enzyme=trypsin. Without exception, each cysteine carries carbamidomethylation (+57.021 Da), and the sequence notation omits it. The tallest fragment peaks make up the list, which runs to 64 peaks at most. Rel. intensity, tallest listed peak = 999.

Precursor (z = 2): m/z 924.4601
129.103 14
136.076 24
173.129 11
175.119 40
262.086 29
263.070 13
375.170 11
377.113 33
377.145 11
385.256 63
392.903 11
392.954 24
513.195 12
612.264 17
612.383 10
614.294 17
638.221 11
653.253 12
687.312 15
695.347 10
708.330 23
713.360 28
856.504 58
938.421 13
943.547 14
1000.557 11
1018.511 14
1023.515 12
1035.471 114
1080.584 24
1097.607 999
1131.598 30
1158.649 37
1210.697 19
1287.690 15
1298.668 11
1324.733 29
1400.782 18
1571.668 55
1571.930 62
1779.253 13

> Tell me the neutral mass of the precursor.
Neutral mass: 1846.906 Da; formula: (m/z − 1.00728) × 2.

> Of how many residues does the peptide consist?
Peptide length = 16 residues.

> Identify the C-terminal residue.
Arginine (R)

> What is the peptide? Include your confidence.
FNDM(+15.99)NIPGSPFQVPIR
Reliability: 99%
Competing matches: n/a

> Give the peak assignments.
175.119 -> y1; 262.086 -> M(+15.99)N internal; 263.070 -> DM(+15.99) internal; 375.170 -> M(+15.99)NI internal; 377.113 -> NDM(+15.99) internal; 377.145 -> b3; 385.256 -> y3; 612.383 -> y5; 614.294 -> PGSPFQ internal; 638.221 -> b5; 687.312 -> b6-64; 856.504 -> y7; 943.547 -> y8; 1000.557 -> y9; 1080.584 -> y10-17; 1097.607 -> y10; 1210.697 -> y11; 1324.733 -> y12

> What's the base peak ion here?
mz=1097.607; ion=y10; description=the last 10 residues (PGSPFQVPIR), charge 1+

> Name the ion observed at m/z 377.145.
m/z 377.145 corresponds to b3, i.e. the first 3 residues (FND), charge 1+.